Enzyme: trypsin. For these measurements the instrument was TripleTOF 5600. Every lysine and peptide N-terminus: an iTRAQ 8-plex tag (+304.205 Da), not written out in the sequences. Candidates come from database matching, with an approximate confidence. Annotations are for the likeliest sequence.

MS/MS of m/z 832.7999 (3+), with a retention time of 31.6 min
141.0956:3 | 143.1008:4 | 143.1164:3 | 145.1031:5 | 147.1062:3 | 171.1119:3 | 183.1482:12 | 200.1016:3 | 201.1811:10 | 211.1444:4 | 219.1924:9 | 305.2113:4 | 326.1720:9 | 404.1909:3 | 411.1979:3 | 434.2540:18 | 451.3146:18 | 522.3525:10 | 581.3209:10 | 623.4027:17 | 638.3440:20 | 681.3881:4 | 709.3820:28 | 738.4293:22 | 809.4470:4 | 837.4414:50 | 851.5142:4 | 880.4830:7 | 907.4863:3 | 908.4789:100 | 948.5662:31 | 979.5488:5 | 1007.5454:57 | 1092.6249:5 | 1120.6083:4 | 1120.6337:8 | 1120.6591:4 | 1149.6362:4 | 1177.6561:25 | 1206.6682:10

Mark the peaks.
143.12: int. AV-CO
171.11: int. AV
183.15: int. PI-CO
200.10: int. AQ
211.14: int. PI
305.21: whole tag
326.17: int. PID
404.19: int. FGAQ
434.25: b1
451.31: y1
522.35: y2
581.32: b2
623.40: y3
638.34: b3
681.39: a4
709.38: b4
738.43: y4
809.45: a5
837.44: b5
851.51: y5
880.48: a6
908.48: b6
948.57: y6
979.55: a7
1007.55: b7
1092.62: y8
1120.63: b8
1149.64: y9
1177.66: b9
1206.67: y10

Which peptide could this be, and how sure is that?
EFGAQAVIGIGGGSPIDTAK 0.99

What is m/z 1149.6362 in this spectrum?
The peak at m/z 1149.6362 is assigned to y9, which represents the last 9 residues (GGSPIDTAK), charge 1+.

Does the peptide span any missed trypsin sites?
No missed sites.

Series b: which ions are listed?
b1, b2, b3, b4, b5, b6, b7, b8 and b9.